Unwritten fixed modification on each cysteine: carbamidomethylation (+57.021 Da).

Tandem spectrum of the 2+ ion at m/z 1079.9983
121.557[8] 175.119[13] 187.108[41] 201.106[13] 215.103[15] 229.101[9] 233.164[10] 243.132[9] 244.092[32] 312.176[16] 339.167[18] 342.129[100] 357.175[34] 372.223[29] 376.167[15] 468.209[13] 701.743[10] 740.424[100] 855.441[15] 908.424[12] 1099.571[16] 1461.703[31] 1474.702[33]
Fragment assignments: y1+ = 175.119; y2+ = 312.176; y6+ = 740.424; y7+ = 855.441; y9+ = 1099.571; y15++ = 908.424; b2+ = 215.103; a2+ = 187.108; internal PED = 342.129; internal PMF = 376.167
Assignment: DVEPEDPMFLMDPFAIHR
How sure: 90%
Close rivals: none
Calculated monoisotopic mass: 2157.9863 Da; Error: -2.0 ppm; Explained intensity: 58%; Cleavages seen: 7 of 17; Protein's organism: Homo sapiens

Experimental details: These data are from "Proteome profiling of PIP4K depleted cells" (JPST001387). The sample comes from Homo sapiens. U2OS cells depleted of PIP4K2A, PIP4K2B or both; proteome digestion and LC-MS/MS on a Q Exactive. Recorded for this sample: strain: U2OS; material: cells. Enzymatic digestion was performed using trypsin. Acquisition instrument: Q Exactive.